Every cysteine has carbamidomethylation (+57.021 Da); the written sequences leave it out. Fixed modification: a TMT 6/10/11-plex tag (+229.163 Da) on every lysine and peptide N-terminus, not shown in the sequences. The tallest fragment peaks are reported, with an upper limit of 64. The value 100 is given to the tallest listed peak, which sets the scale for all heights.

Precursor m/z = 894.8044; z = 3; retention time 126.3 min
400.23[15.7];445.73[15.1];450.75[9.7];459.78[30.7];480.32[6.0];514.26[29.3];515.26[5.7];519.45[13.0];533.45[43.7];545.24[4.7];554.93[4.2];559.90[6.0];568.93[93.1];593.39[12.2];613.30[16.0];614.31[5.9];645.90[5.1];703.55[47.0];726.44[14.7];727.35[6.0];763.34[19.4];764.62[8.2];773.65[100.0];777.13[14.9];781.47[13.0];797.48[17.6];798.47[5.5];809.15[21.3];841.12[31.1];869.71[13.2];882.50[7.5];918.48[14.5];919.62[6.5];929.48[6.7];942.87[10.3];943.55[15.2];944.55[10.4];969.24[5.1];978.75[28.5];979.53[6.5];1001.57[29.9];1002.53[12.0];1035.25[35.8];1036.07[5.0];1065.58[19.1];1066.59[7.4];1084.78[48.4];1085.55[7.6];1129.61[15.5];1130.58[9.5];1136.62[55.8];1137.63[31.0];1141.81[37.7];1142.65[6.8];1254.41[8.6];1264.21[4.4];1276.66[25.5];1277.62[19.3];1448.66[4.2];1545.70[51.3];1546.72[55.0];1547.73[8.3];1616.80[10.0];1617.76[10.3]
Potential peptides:
* HLISTHFAPGDFQGFALVNPQR isolated at M+1, likely, 80%
* HLISTHFAPGDFQ[+0.9840]GFALVNPQR, long shot, 10%
Protein: Basement membrane-specific heparan sulfate proteoglycan core protein (HSPG2, P98160)
Protein's organism: Homo sapiens
Neutral mass: 2681.391 Da (M+1 peak)
What each peak is for the leading candidate: 400.23 (y3) | 459.78 (b6 2+) | 480.32 (b2) | 514.26 (y4) | 515.26 (y4 iso1) | 533.45 (b7 2+) | 568.93 (b8 2+) | 593.39 (b3) | 613.30 (y5) | 614.31 (y5 iso1) | 645.90 (b10 2+) | 703.55 (b11 2+) | 726.44 (y6) | 727.35 (y6 iso1) | 764.62 (y14-H2O 2+) | 773.65 (y14 2+) | 777.13 (b12 2+) | 781.47 (b5) | 797.48 (y7) | 798.47 (y7 iso1) | 809.15 (y15 2+) | 841.12 (b13 2+) | 869.71 (b14 2+) | 882.50 (y16 2+) | 918.48 (b6) | 919.62 (b6 iso1) | 942.87 (b15 2+) | 944.55 (y8) | 978.75 (b16 2+) | 1001.57 (y9) | 1002.53 (y9 iso1) | 1035.25 (b17 2+) | 1065.58 (b7) | 1066.59 (b7 iso1) | 1084.78 (b18 2+) | 1129.61 (y10) | 1130.58 (y10 iso1) | 1136.62 (b8) | 1137.63 (b8 iso1) | 1141.81 (b19 2+) | 1254.41 (b21 2+) | 1276.66 (y11) | 1277.62 (y11 iso1) | 1448.66 (y13) | 1545.70 (y14) | 1546.72 (y14 iso1) | 1616.80 (y15) | 1617.76 (y15 iso1)

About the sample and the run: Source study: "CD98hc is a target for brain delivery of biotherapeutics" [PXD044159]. Organism: Homo sapiens. Protease for the digest: trypsin. These are CID spectra acquired on Orbitrap Fusion. MS2 resolution: low (0.5 m/z tolerance).